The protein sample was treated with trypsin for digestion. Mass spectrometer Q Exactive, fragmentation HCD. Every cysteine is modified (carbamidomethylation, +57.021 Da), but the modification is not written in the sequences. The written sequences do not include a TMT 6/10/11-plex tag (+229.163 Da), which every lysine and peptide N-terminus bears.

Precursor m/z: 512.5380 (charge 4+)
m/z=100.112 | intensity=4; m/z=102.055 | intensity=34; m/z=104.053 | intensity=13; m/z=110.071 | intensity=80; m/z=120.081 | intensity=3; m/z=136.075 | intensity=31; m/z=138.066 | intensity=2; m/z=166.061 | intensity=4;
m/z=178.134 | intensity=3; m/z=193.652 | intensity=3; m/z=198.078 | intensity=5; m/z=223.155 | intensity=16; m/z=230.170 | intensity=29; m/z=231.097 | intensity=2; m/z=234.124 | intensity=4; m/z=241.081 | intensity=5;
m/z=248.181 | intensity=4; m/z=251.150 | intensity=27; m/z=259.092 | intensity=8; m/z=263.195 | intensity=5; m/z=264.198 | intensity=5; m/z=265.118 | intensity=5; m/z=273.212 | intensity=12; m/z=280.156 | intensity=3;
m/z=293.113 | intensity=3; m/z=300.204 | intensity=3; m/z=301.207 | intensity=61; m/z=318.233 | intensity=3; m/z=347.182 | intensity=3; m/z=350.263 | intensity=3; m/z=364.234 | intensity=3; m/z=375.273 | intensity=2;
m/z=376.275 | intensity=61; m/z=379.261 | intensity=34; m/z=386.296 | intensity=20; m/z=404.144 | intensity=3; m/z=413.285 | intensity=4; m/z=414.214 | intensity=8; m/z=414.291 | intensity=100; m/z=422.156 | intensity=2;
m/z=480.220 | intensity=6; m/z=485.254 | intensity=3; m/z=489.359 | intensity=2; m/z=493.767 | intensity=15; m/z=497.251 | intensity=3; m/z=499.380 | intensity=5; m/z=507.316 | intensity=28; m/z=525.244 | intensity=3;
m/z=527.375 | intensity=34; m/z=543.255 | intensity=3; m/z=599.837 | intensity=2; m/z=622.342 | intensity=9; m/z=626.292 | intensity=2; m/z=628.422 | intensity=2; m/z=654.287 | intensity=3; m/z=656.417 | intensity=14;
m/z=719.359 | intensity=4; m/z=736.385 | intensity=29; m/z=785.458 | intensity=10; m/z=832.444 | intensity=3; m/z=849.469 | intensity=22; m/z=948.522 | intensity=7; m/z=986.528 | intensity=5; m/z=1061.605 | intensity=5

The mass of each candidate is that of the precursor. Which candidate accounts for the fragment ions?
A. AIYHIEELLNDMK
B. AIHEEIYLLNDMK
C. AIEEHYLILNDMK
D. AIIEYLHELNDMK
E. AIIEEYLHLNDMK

Result: E, AIIEEYLHLNDMK. The b and y ion matches total 8 for A, 8 for B, 8 for C, 10 for D and 15 for E.

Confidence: near certain, 99%
Interpreted peaks: immonium E at 102.055, immonium M at 104.053, immonium H at 110.071, immonium Y at 136.075, internal LH-CO at 223.155, tag ion at 230.170, internal EE-CO at 231.097, internal EE-H2O at 241.081, internal LH at 251.150, internal EE at 259.092, internal EY-CO at 265.118, a1 at 273.212, internal EY at 293.113, b1 at 301.207, internal LHL at 364.234, y1 at 376.275, a2 at 386.296, internal EEY-H2O at 404.144, internal YLH at 414.214, b2 at 414.291, internal EEY at 422.156, internal HLND at 480.220, y6-NH3++ at 485.254, y6++ at 493.767, a3 at 499.380, y2 at 507.316, b3 at 527.375, internal EYLH at 543.255, b8++ at 599.837, y3 at 622.342, a4 at 628.422, b4 at 656.417, y4-NH3 at 719.359, y4 at 736.385, b5 at 785.458, y5-NH3 at 832.444, y5 at 849.469, b6 at 948.522, y6 at 986.528, b7 at 1061.605